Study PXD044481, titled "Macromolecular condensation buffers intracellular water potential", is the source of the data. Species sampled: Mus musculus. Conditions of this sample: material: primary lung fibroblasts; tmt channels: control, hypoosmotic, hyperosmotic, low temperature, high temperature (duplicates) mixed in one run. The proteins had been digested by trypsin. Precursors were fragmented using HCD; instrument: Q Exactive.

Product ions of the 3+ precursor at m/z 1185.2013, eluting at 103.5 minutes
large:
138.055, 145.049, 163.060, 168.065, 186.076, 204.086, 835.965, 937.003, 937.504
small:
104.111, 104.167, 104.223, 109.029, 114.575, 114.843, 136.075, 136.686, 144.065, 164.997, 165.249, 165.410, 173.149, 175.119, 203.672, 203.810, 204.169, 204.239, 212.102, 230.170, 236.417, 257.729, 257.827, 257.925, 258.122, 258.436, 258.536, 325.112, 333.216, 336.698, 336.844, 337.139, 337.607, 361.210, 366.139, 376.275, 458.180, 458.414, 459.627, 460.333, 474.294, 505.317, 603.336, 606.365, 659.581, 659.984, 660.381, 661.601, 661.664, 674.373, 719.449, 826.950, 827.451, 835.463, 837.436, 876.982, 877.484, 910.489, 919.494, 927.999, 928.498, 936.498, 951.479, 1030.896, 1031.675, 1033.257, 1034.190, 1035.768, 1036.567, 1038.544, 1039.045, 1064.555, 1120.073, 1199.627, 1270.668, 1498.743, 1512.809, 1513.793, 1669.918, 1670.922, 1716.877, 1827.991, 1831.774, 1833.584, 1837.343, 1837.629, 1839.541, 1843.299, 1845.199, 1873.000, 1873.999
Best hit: (+229.16)-MLEAYNLTEK(+229.16) plus an N-glycan near 1882 Da; its composition is open, taking the precursor as the M+2 isotope peak - fairly confident, 90%
Fragment matches: y1 at 376.275; y2 at 505.317; y3 at 606.365; y4 at 719.449; b1 at 361.210; b2 at 474.294; b3 at 603.336; b4 at 674.373; b5 at 837.436; b6 at 951.479; b7 at 1064.555; a1 at 333.216; a7 at 1036.567; oxonium HexNAc fragment at 138.055; oxonium HexNAc fragment at 144.065; oxonium HexNAc-2H2O at 168.065; oxonium HexNAc-H2O at 186.076; oxonium HexNAc at 204.086; oxonium HexHexNAc at 366.139; Y0++ at 835.463; Y1++ at 937.003; Y2++ at 1038.544; Y0 at 1669.918; Y1 at 1873.000; immonium Y at 136.075; whole tag at 230.170; Y0++ isotope at 835.965; Y1++ isotope at 937.504; Y2++ isotope at 1039.045; Y0 isotope at 1670.922; Y1 isotope at 1873.999